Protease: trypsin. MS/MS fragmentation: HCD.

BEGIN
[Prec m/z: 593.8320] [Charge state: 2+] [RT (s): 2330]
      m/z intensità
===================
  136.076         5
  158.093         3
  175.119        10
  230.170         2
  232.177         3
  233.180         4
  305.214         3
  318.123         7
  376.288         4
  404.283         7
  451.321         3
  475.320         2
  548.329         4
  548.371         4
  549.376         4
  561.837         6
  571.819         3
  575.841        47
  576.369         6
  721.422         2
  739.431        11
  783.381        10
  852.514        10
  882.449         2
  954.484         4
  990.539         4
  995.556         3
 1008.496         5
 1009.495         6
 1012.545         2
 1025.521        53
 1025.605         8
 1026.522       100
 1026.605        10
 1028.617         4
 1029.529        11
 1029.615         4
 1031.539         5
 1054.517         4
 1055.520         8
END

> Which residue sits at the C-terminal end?
Arginine (R)

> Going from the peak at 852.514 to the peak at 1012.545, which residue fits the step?
The residue mass of cysteine (C) with carbamidomethylation is 160.031, which matches the gap of 160.031.

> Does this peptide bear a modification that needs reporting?
Yes, report a TMTpro tag on the N-terminus and carbamidomethylation on C6.

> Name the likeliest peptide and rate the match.
[+304.2071]-VATYLC[+57.0215]R (0.99)

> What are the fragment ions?
136.076: immonium Y
158.093: y1-NH3+
175.119: y1+
305.214: cleaved tag
318.123: y2-NH3+
376.288: a1+
404.283: b1+
475.320: b2+
548.371: a3+
576.369: b3+
721.422: b4-H2O+
739.431: b4+
783.381: y6+
852.514: b5+
1012.545: b6+

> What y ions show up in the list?
y1 and y6.

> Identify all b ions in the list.
b1, b2, b3, b4, b5 and b6.

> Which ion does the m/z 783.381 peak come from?
Ion: y6+. m/z: 783.381. Corresponds to the last 6 residues (ATYLCR), charge 1+.